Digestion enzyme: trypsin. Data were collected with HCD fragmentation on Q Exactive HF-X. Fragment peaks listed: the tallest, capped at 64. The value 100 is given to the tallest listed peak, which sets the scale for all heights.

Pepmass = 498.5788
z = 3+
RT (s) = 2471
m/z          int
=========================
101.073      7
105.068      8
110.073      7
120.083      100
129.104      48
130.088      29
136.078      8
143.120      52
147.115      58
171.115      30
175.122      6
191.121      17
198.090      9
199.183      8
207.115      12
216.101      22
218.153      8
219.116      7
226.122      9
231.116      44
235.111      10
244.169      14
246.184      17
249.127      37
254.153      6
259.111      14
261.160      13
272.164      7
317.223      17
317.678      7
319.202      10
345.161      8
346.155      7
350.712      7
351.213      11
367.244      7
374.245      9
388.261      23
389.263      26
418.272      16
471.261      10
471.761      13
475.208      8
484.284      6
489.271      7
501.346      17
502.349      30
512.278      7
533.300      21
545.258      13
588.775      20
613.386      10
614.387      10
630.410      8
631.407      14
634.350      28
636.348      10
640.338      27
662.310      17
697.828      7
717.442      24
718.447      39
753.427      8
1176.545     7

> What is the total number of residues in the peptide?
13 residues in total.

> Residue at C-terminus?
K, lysine.

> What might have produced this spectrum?
VAFSSDNHFDLNK 99%

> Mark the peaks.
immonium H 110.07, immonium F 120.08, y1-H2O 129.10, y1-NH3 130.09, a2 143.12, y1 147.12, b2 171.12, y2 261.16, y3 374.25, y4-H2O 471.26, y4 489.27, y9++ 545.26, y10++ 588.78, y5 636.35, y11++ 662.31, y12++ 697.83, y10 1176.55